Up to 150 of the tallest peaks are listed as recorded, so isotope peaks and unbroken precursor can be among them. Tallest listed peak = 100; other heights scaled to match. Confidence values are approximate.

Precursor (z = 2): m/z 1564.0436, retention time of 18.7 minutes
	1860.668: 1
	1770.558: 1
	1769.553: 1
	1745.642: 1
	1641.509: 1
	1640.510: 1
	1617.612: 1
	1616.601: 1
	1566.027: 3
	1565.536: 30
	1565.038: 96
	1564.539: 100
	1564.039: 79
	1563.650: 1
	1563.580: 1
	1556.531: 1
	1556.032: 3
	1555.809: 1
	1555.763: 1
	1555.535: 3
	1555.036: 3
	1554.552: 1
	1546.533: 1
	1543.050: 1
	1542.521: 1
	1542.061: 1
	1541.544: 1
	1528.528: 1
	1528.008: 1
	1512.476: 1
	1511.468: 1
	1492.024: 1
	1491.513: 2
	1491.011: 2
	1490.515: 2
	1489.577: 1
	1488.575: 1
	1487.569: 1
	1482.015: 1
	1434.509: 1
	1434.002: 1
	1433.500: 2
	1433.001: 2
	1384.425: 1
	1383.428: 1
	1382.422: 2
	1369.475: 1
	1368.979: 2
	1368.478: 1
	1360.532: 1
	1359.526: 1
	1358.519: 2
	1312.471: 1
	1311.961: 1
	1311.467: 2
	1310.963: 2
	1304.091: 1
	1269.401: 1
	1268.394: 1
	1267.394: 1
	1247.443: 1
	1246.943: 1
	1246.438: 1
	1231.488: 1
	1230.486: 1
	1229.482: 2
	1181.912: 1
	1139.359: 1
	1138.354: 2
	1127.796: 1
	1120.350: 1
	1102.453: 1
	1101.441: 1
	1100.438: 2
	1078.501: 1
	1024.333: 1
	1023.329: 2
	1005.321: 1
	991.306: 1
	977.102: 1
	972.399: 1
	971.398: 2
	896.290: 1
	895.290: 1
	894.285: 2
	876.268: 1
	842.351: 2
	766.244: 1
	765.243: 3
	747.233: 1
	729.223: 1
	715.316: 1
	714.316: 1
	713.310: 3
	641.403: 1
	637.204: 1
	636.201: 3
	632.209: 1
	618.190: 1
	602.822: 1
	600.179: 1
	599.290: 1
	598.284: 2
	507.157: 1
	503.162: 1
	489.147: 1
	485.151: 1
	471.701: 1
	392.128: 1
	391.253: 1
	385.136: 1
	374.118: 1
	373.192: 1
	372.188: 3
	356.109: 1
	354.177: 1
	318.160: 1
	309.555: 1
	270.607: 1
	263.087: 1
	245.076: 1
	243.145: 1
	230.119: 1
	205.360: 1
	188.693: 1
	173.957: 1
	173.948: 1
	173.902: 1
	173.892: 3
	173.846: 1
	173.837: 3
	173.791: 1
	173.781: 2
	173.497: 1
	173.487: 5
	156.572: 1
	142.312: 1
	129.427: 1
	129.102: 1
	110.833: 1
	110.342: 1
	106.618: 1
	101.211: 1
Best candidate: KNEPEDEEEEEEEEDEDEEEEDEDE 99%
Modifications: none; Calculated mass: 3126.0600 Da; Intensity explained: 93%; Backbone bonds with an ion: 22 of 24; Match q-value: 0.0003; Organism: Homo sapiens; Neutral mass: 3126.073 Da; Specificity: one end was not made by the enzyme; Residues the ladder does not order: K1-N2, P4-E5
Fragment assignments:
mz,ion
263.087,y2
392.128,y3
507.157,y4
636.201,y5
765.243,y6
894.285,y7
1023.329,y8
1138.354,y9
1267.394,y10
1382.422,y11
1511.468,y12
1640.510,y13
1769.553,y14
243.145,b2
372.188,b3
598.284,b5
713.310,b6
842.351,b7
971.398,b8
1100.438,b9
1229.482,b10
1358.519,b11
1487.569,b12
1616.601,b13
1745.642,b14
1860.668,b15
1181.912,b19^2
1246.438,b20^2
1310.963,b21^2
1368.478,b22^2
1433.001,b23^2
1490.515,b24^2
245.076,y2-H2O
374.118,y3-H2O
489.147,y4-H2O
618.190,y5-H2O
747.233,y6-H2O
876.268,y7-H2O
1005.321,y8-H2O
1120.350,y9-H2O
354.177,b3-H2O
1555.036,p-H2O^2
1564.039,p^2
503.162,int(EDEE)
373.192,b3 M+1
599.290,b5 M+1
637.204,y5 M+1
714.316,b6 M+1
715.316,b6 M+2
766.244,y6 M+1
895.290,y7 M+1
896.290,y7 M+2
972.399,b8 M+1
1024.333,y8 M+1
1101.441,b9 M+1
1102.453,b9 M+2
1139.359,y9 M+1
1230.486,b10 M+1
1231.488,b10 M+2
1246.943,b20^2 M+1
1247.443,b20^2 M+2
1268.394,y10 M+1
1269.401,y10 M+2
1311.467,b21^2 M+1
1311.961,b21^2 M+2
1312.471,b21^2 M+3
1359.526,b11 M+1
1360.532,b11 M+2
1368.979,b22^2 M+1
1369.475,b22^2 M+2
1383.428,y11 M+1
1384.425,y11 M+2
1433.500,b23^2 M+1
1434.002,b23^2 M+2
1434.509,b23^2 M+3
1488.575,b12 M+1
1489.577,b12 M+2
1491.011,b24^2 M+1
1491.513,b24^2 M+2
1492.024,b24^2 M+3
1512.476,y12 M+1
1555.535,p-H2O^2 M+1
1556.032,p-H2O^2 M+2
1556.531,p-H2O^2 M+3
1564.539,p^2 M+1
1565.038,p^2 M+2
1565.536,p^2 M+3
1617.612,b13 M+1
1641.509,y13 M+1
1770.558,y14 M+1

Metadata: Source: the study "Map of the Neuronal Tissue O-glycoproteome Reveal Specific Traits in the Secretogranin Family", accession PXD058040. Taxon: Homo sapiens. The peptides come from proteins digested with trypsin. Spectra from Orbitrap Fusion, fragmentation method HCD.